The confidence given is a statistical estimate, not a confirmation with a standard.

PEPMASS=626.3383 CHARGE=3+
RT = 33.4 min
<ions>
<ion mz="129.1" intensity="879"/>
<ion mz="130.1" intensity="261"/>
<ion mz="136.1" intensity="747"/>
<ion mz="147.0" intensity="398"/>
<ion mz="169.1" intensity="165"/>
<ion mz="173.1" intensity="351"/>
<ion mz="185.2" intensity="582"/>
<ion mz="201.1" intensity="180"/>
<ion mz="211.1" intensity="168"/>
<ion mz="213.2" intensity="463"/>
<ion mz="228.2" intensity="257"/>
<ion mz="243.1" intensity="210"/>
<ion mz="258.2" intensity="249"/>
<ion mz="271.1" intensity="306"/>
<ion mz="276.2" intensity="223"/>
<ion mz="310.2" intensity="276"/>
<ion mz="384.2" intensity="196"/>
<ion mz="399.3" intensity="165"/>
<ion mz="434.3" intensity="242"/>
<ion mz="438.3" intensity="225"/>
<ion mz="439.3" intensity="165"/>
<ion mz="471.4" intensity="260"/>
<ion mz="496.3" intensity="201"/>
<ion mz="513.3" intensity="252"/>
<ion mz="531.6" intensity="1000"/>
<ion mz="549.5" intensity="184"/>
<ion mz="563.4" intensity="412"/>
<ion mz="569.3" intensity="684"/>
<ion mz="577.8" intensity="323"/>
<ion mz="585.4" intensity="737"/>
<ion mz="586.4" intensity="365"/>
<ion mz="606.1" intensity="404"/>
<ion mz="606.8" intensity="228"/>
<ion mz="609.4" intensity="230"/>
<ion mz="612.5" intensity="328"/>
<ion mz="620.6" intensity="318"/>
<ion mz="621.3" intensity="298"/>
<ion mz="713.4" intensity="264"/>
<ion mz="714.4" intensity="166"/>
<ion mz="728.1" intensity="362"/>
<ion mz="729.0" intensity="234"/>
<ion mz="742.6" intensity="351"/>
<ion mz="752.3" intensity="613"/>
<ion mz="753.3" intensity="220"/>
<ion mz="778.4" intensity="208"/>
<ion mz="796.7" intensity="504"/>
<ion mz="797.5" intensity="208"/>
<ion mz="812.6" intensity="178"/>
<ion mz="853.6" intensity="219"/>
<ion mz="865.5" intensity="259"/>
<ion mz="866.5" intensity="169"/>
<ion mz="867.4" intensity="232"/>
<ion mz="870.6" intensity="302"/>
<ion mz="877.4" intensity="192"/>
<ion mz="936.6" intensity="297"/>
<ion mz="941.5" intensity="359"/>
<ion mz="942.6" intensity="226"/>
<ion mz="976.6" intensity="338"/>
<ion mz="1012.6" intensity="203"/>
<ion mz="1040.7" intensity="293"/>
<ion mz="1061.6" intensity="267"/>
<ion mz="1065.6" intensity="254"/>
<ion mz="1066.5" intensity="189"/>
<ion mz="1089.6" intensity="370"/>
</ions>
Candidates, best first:
* (+43.01)-ELHDVDLAEVKPLVEK (prob. 0.85)
* another sequence or form (prob. 0.15)
Modifications: carbamylation on the N-terminus; Intensity explained: 52%; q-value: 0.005; From protein: Protein NDRG1 (Ndrg1, Q62433); Residues: 4-19; Protein's organism: Mus musculus; Neutral mass: 1875.993 Da
Ion assignments: 129.1 (y1-H2O), 147.0 (y1), 173.1 (b1), 258.2 (a2 or y2-H2O), 276.2 (y2), 471.4 (y8++ or y4-NH3), 531.6 (y14+++), 563.4 (y10++), 569.3 (y15+++), 577.8 (b15+++), 585.4 (y5), 586.4 (y5 isotope), 620.6 (precursor-H2O+++), 621.3 (y11++), 713.4 (y6), 728.1 (y13++), 752.3 (b6), 753.3 (b6 isotope), 796.7 (y14++), 812.6 (y7), 865.5 (b7), 866.5 (b7 isotope), 936.6 (b8), 941.5 (y8), 942.6 (y8 isotope), 1012.6 (y9), 1065.6 (b9), 1066.5 (b9 isotope)

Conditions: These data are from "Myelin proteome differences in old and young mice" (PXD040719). The sample is from Mus musculus. Sample conditions: strain: C57BL/6J; material: sciatic nerve myelin fraction (pooled nerves); extract: myelin isolated by sucrose gradient ultracentrifugation. Digestion protease: trypsin. How were the spectra acquired? On Orbitrap Fusion Lumos, using HCD. Fragment tolerance: 0.5 m/z.